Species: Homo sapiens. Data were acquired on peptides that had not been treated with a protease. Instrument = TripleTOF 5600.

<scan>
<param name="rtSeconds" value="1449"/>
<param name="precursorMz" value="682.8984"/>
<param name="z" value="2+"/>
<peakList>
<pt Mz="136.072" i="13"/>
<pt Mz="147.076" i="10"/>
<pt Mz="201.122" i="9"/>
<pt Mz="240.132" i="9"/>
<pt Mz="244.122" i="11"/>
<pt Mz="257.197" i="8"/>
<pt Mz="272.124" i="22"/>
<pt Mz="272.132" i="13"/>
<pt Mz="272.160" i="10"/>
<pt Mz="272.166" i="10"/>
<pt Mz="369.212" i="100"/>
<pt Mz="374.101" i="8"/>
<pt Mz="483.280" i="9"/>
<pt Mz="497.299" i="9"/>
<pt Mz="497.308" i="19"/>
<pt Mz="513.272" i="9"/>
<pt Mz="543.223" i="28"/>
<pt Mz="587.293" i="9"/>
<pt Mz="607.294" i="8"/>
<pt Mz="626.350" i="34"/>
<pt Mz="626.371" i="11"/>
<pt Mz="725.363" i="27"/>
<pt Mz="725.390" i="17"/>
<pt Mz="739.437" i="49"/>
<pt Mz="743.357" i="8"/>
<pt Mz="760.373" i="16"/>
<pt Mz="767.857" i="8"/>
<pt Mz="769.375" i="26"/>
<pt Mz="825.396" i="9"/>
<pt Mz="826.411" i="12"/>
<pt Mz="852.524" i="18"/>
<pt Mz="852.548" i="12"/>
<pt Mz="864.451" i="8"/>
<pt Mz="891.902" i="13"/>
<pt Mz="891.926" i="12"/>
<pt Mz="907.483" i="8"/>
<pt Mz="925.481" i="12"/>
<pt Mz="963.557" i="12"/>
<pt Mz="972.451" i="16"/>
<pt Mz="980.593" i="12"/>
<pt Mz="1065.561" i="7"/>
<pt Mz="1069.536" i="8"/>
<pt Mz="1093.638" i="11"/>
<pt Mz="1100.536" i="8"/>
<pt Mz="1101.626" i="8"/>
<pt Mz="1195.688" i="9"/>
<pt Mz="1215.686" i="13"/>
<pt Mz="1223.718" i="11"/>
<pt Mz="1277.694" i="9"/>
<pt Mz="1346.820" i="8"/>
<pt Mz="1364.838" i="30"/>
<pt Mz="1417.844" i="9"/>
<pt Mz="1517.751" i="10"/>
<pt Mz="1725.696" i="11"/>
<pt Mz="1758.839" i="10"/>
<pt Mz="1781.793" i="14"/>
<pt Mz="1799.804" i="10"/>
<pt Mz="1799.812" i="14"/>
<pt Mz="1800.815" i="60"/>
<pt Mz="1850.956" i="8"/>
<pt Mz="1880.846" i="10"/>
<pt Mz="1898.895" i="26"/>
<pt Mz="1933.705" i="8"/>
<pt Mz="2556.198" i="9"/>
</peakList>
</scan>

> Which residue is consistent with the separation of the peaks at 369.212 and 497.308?
The gap is 128.096, which matches lysine (K), residue mass 128.095.

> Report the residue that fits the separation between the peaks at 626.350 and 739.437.
A residue mass of 113.084, that of leucine or isoleucine (L/I), matches the observed gap of 113.087.

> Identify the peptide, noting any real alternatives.
1. GDVIQIIEKPPVG - 99%

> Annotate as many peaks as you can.
- y3, 272.160
- y4, 369.212
- y5, 497.308
- y8, 852.524
- y9, 980.593
- b3, 272.124
- b5, 513.272
- b6, 626.350
- b7, 739.437
- b10, 1093.638
- y9-NH3, 963.557

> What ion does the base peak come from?
The ion observed at m/z 369.212 is y4. It represents the last 4 residues (PPVG), charge 1+.

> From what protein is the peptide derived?
SAM and SH3 domain-containing protein 3 (SASH3, O75995), residues 199 to 211.